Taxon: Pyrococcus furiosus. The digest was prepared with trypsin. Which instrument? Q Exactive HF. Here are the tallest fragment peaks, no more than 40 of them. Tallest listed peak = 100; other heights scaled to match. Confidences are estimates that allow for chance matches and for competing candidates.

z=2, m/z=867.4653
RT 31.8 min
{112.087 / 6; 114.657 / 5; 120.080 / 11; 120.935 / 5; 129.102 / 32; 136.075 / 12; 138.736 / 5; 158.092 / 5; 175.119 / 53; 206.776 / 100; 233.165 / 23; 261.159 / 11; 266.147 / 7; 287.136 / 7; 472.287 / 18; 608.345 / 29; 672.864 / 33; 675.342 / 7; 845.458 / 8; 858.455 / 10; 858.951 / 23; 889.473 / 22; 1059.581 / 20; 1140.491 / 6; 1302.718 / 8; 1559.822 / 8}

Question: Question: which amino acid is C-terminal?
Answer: That is arginine (R).

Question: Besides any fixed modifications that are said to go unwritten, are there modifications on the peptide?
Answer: No, none to report.

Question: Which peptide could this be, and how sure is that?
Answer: FLEERGLGTVSLQER
Certainty: 99%

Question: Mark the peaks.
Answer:
mz,ion
175.119,y_1
672.864,y_12^2
608.345,y_11^2
858.951,prec-NH3^2
233.165,a_2
889.473,y_8
1059.581,y_10
261.159,b_2
120.080,imm F
858.455,prec-H2O^2
1559.822,b_14
845.458,b_7
1302.718,b_12
675.342,b_5
287.136,y_2-NH3
112.087,imm R-NH3
158.092,y_1-NH3